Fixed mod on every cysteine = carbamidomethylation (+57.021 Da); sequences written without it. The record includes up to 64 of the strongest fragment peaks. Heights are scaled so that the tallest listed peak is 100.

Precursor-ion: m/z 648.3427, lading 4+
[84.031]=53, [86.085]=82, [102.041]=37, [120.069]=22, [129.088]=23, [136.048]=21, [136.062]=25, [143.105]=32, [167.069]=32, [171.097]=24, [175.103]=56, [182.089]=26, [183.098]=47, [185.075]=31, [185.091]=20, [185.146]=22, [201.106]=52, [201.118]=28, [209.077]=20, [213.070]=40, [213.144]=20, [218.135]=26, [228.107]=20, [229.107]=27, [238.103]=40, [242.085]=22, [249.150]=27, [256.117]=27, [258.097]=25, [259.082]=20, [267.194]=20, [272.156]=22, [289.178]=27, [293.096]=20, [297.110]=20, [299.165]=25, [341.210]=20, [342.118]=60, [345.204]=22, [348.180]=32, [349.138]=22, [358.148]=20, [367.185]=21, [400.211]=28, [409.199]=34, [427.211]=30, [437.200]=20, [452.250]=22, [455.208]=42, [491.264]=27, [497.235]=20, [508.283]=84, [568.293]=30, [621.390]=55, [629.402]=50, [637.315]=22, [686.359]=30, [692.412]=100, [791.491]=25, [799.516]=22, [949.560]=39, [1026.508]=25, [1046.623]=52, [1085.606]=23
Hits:
1. LPDELSYEQGALVEPSAVALYAVR, fairly confident
Modified residues: none
Chemical formula: C117H184N28O38
Calculated mass: 2589.3326 Da
Mass error: +3.5 ppm
Intensity explained: 19%
Bonds covered: 6 of 23
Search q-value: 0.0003
From protein: (R,R)-butanediol dehydrogenase (bdhA, O34788)
Protein positions: 139-162
Organism: Bacillus subtilis
Neutral mass: 2589.342 Da
Stretches of unproven order: L1-E4, S6-P15, S16-A17, A19-L20, Y21-R24
Marked peaks: 692.412 y6, 508.283 y4, 455.208 b4, 949.560 y9, 568.293 b5, 491.264 y4-NH3, 791.491 y7, 637.315 b6-H2O, 437.200 b4-H2O

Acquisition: Origin (species): Bacillus subtilis. Conditions of this sample: extract: phosphopeptide enrichment. Proteins were subjected to digestion with trypsin. Acquired on TripleTOF 5600.